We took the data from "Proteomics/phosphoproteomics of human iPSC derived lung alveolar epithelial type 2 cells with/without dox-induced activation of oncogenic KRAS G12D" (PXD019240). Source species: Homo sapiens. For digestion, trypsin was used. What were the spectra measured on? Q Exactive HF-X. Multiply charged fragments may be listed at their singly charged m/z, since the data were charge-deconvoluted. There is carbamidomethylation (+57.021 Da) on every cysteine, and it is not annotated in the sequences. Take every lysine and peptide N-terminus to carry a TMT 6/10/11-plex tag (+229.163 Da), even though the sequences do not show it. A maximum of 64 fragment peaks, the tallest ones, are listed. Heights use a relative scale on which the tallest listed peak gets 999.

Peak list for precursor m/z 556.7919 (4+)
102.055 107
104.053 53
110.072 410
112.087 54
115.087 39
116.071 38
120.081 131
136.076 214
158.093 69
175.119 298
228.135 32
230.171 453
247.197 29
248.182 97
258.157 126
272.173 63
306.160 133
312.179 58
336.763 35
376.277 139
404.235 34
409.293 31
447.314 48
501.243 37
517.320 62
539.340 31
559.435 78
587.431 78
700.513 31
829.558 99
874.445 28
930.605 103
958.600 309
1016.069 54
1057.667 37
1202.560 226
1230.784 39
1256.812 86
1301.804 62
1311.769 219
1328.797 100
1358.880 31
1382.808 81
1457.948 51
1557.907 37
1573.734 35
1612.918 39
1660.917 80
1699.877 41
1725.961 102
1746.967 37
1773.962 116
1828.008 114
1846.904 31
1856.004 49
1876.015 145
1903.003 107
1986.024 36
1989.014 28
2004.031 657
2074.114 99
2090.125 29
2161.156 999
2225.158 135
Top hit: KIEEVRDAM[Oxidation]ENEMR
Confidence: fairly high
Mods: oxidation on M9; Intensity explained: 36%; Bond coverage: 8 of 13; Protein: MICOS complex subunit MIC60 (IMMT, Q16891); Residues: 467-480; Observed mass: 2223.138 Da; Order taken from the database: R6-D7, A8-E12
Interpreted peaks: 102.055 is E immonium, 104.053 is M immonium, 112.087 is R-NH3 immonium, 158.093 is y1-NH3, 175.119 is y1, 230.171 is intact tag, 306.160 is y2, 559.435 is a1, 587.431 is b1, 700.513 is b2, 829.558 is b3, 930.605 is a4, 958.600 is b4, 1057.667 is b5, 1202.560 is y10-CH4SO, 1311.769 is b7-NH3, 1328.797 is b7, 1382.808 is b8-NH3, 1573.734 is y13-CH4SO, 1725.961 is b11-CH4SO